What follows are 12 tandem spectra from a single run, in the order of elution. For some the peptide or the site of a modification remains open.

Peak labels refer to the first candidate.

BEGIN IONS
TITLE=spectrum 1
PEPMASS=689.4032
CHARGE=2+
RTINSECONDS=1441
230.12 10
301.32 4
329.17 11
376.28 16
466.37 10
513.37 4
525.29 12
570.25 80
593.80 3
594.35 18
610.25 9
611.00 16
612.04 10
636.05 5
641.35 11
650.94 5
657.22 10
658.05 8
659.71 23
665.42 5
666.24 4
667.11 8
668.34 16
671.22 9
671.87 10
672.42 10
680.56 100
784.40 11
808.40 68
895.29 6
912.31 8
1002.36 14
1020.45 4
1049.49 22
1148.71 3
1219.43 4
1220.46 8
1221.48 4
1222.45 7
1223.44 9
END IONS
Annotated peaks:
ion	m/z
a1	301.32
b1	329.17
y1	376.28
b2	466.37
y2	513.37
y7^2+	525.29
y3	570.25
b3	594.35
a4	665.42
y4-NH3	668.34
p-H2O^2+	680.56
y5	784.40
b5	808.40
y6-NH3	895.29
y6	912.31
b7	1002.36
y7	1049.49
Proposed peptides:
1) (+229.16)-VHQVN(+0.98)GHK(+229.16) (99%)
Monoisotopic mass: 1376.7930 Da; Explained intensity: 68%; Stretches of unproven order: V4-N5

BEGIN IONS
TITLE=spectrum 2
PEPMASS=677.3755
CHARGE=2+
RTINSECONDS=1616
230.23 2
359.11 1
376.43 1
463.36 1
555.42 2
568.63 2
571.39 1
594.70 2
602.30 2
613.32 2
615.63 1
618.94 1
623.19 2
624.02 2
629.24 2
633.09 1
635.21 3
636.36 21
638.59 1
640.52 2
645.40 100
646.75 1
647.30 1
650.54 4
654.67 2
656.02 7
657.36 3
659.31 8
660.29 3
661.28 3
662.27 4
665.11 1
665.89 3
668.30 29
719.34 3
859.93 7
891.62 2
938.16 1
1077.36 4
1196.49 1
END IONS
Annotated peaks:
ion	m/z
b3	635.21
p-H2O^2+	668.30
y4	719.34
b5	891.62
Proposed peptides:
1) (+229.16)-EM(+31.99)LQQSK(+229.16) (40%)

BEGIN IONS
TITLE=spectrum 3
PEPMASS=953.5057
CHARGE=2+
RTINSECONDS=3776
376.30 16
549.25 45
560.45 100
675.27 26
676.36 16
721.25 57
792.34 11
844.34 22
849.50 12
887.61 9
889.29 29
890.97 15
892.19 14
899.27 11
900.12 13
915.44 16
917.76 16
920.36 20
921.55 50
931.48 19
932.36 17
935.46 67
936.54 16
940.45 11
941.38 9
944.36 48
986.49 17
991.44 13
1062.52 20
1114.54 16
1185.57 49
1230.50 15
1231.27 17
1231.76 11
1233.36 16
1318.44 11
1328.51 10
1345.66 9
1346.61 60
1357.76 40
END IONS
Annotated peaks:
ion	m/z
y1	376.30
b2	549.25
y3	560.45
b4	721.25
b5	792.34
y7	844.34
y8	915.44
b7	920.36
p-H2O^2+	944.36
y9	986.49
b8	991.44
b9	1062.52
y11	1114.54
y12	1185.57
b12	1233.36
b13-H2O	1328.51
b13	1346.61
y14	1357.76
Proposed peptides:
1) (+229.16)-TW(+31.99)GDAGAAAGGGIPSK(+229.16) (85%)
Monoisotopic mass: 1904.9998 Da; Explained intensity: 58%; Source protein: cAMP-dependent protein kinase type II-beta regulatory subunit (Prkar2b, P31324); Taxon: Mus musculus; Stretches of unproven order: T1-W2, G3-D4, G6-A7, P14-S15

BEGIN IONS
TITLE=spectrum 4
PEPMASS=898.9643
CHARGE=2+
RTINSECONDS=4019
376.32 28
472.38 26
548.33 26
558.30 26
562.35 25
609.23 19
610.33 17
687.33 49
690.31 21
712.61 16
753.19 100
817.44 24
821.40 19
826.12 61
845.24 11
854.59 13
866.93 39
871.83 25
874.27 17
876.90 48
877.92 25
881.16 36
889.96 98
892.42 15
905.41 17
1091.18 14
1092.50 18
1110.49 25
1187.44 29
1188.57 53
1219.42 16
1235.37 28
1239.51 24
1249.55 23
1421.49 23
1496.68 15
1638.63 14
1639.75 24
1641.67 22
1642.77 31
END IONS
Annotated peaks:
ion	m/z
y1	376.32
b3	558.30
y2	562.35
b4	687.33
y4	690.31
p-H2O^2+	889.96
y6	892.42
b5	905.41
y7-H2O	1092.50
y7	1110.49
b9	1235.37
y8	1239.51
b10	1421.49
y10	1496.68
Proposed peptides:
1) (+229.16)-AQEEW(+31.99)TTGAWK(+229.16) (90%)
Monoisotopic mass: 1795.9147 Da; Explained intensity: 35%; Source protein: Secretory carrier-associated membrane protein 5 (Scamp5, Q9JKD3); Taxon: Mus musculus; Stretches of unproven order: Q2-E3, G8-A9

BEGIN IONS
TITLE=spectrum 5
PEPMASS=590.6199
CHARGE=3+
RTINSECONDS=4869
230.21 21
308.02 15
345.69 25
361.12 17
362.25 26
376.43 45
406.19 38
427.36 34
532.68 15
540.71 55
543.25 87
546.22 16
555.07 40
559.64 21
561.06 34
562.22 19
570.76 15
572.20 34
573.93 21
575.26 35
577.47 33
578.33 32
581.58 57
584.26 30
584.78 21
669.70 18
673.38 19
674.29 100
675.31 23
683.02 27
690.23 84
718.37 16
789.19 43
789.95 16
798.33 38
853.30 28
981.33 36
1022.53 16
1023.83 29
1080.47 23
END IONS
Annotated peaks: no ion series assigned
Proposed peptides: none found

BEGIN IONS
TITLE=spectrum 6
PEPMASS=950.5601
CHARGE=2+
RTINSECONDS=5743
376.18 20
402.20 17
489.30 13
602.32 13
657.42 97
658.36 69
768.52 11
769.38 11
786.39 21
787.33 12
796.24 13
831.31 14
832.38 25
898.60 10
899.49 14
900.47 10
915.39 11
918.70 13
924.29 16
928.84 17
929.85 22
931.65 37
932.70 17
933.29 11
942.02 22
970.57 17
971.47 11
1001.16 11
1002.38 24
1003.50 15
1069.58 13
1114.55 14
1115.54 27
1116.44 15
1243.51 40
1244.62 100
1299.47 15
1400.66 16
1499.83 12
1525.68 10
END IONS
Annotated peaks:
ion	m/z
y1	376.18
b2	402.20
y2	489.30
b4	602.32
y4	657.42
y5	786.39
y5 iso1	787.33
b6	831.31
y6	899.49
y6 iso1	900.47
y7	970.57
y7 iso1	971.47
y8	1069.58
b9	1114.55
b10	1243.51
Proposed peptides:
1) (+229.16)-GDVTTQVALQ(+0.98)PALK(+229.16) (99%)
Monoisotopic mass: 1899.1083 Da; Explained intensity: 37%; Source protein: Superoxide dismutase [Mn], mitochondrial (Sod2, P09671); Taxon: Mus musculus; Stretches of unproven order: G1-D2, V3-T4, T5-Q6, P11-A12

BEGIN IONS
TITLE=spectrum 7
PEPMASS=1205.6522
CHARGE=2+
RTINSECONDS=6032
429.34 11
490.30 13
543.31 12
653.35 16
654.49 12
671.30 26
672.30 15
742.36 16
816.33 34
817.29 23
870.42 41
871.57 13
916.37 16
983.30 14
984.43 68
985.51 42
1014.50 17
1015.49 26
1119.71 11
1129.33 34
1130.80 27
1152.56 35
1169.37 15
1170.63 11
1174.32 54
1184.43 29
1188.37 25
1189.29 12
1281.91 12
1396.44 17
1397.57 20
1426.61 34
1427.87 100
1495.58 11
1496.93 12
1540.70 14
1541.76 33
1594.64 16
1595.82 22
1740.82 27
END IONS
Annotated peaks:
ion	m/z
y2	490.30
b3	543.31
y3 or b4-H2O	653.35
b4	671.30
b4 iso1	672.30
b5	742.36
y4	816.33
y4 iso1	817.29
b6	870.42
b6 iso1	871.57
b7	984.43
b7 iso1	985.51
y6	1014.50
y7	1129.33
y10	1426.61
b12	1495.58
y11	1540.70
b13	1594.64
b14-NH3	1740.82
Proposed peptides:
1) (+229.16)-AQ(+0.98)IQAQNPSIDVVYYNK(+229.16) (50%)
2) (+229.16)-AQIQ(+0.98)AQNPSIDVVYYNK(+229.16) (35%)
The fragments leave the site open.
Source protein: Sideroflexin-3 (Sfxn3, Q91V61); Taxon: Mus musculus

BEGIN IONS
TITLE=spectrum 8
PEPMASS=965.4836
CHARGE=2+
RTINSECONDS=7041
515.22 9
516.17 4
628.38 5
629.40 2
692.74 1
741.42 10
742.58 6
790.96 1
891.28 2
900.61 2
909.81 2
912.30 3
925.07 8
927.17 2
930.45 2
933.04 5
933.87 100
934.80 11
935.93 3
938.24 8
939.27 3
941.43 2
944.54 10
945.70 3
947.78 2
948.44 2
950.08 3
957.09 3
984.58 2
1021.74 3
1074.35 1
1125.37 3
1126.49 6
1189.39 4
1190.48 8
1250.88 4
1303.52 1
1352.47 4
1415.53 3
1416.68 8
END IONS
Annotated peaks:
ion	m/z
b3	515.22
b3 iso1	516.17
b4	628.38
b4 iso1	629.40
b5	741.42
b5 iso1	742.58
y7-H2O	1074.35
y8	1189.39
y10	1415.53
Proposed peptides:
1) (+229.16)-AVDLIPWM(+31.99)EYEFR (15%)
2) (+229.16)-AVDLIPW(+31.99)MEYEFR (15%)
The fragments leave the site open.

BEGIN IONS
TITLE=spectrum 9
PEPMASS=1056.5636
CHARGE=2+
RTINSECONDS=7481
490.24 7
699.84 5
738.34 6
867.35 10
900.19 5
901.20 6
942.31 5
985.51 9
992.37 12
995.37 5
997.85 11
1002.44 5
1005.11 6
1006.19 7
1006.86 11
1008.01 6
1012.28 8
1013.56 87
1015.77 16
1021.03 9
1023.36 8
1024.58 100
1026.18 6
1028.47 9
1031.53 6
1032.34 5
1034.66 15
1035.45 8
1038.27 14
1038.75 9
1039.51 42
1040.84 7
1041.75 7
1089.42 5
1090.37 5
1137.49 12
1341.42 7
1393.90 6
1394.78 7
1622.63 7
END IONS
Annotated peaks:
ion	m/z
y3	490.24
b7	942.31
y8	1023.36
b8	1089.42
y11	1341.42
b13	1622.63
Proposed peptides:
1) (+229.16)-DILSLGNFTESTDGGK(+229.16) (50%)

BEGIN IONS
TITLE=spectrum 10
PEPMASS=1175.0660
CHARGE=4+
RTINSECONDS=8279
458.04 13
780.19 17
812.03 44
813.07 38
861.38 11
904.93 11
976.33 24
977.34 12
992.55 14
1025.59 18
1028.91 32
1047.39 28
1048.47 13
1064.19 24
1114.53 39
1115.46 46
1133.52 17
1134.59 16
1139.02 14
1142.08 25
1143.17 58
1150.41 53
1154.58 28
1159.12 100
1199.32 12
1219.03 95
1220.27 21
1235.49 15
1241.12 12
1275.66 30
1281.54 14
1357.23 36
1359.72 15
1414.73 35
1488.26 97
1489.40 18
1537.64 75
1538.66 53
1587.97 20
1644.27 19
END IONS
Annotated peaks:
ion	m/z
y8^2+	458.04
b5	861.38
b6	976.33
b6 iso1	977.34
y27^3+ or b15^2+	992.55
y28^3+	1025.59
y19^2+	1028.91
b7	1047.39
b7 iso1	1048.47
y21^2+	1115.46
y10	1143.17
y22^2+	1150.41
b18^2+	1199.32
y23^2+	1219.03
y34^3+	1241.12
y24^2+	1275.66
b9	1281.54
y25^2+	1357.23
y26^2+	1414.73
y27^2+	1488.26
y28^2+ or b25^2+	1537.64
y30^2+	1644.27
Proposed peptides:
1) (+229.16)-EMQENDASM(+15.99)QNVVFDYLHATAFQGTPLAQAVEGPSEN(+0.98)VRR with an M+1 precursor (30%)
2) (+229.16)-EMQENDASM(+15.99)QNVVFDYLHATAFQ(+0.98)GTPLAQAVEGPSENVRR with an M+1 precursor (25%)
3) (+229.16)-EMQENDASM(+15.99)QNVVFDYLHATAFQGTPLAQAVEGPSENVRR with an M+2 precursor (20%)
4) (+229.16)-EMQENDASM(+15.99)QNVVFDYLHATAFQGTPLAQ(+0.98)AVEGPSENVRR with an M+1 precursor (10%)
The 1 Da shift has two readings: isotope or deamidation.
Source protein: Cytochrome b-c1 complex subunit 1, mitochondrial (Uqcrc1, Q9CZ13); Taxon: Mus musculus

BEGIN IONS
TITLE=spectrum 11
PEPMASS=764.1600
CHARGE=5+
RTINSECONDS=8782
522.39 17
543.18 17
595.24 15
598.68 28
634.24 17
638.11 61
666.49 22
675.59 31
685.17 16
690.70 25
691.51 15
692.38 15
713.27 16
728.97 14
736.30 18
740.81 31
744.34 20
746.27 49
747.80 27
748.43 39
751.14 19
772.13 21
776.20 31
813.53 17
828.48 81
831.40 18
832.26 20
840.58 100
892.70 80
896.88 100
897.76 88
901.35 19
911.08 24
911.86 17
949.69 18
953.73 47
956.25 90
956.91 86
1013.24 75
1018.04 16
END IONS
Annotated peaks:
ion	m/z
b2	522.39
y10^2+	634.24
b3	685.17
b11^2+ or b4	772.13
b12^2+	828.48
y14^2+	840.58
b13^2+	892.70
y15^2+	896.88
b5	901.35
y23^3+	911.08
y16^2+	953.73
b15^2+	1013.24
Proposed peptides:
1) (+229.16)-EYYSEADASHC(+57.02)IQQILEAVLHC(+47.98)HQM(+15.99)GVVHR (65%)

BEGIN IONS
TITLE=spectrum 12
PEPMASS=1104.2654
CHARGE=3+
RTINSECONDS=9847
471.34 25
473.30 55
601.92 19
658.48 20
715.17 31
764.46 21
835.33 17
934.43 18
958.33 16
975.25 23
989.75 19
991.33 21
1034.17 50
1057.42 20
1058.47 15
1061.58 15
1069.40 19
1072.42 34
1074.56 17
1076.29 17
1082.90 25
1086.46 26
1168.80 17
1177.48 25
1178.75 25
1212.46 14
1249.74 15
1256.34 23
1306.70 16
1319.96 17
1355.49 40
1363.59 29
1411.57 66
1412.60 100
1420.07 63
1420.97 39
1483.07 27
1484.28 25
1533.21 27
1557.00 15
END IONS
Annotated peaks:
ion	m/z
y2	473.30
b11^2+	658.48
b13^2+	764.46
y13^2+	835.33
y6-NH3	934.43
b8	958.33
b9	1057.42
b9 iso1	1058.47
y19^2+	1177.48
b24^2+	1363.59
y10	1411.57
b25^2+	1420.07
Proposed peptides:
1) (+229.16)-AAGTTVVEVEEIVDIGSFAP(+15.99)EDIHIPK(+229.16) (15%)
2) (+229.16)-AAGTTVVEVEEIVDIGSFAPEDIH(+15.99)IPK(+229.16) (15%)
The fragments leave the site open.

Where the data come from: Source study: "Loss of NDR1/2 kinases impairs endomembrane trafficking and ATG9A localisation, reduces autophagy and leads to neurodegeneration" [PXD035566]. The sample originates from Mus musculus. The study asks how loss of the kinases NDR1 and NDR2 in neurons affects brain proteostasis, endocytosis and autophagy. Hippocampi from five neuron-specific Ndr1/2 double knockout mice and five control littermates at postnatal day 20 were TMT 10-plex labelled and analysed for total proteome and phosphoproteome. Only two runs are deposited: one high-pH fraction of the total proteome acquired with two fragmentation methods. The sample: strain: C57BL/6J background; material: hippocampus; time: postnatal day 20; extract: total proteome (phospho-enrichment flow-through), high-pH reversed-phase fraction; tmt mix: 5 control and 5 Ndr1/2 double knockout hippocampi; fraction: high-pH fraction 4. Protein cleavage by trypsin. Precursors were fragmented using CID; instrument: Orbitrap Eclipse. Fragment tolerance: 0.5 m/z.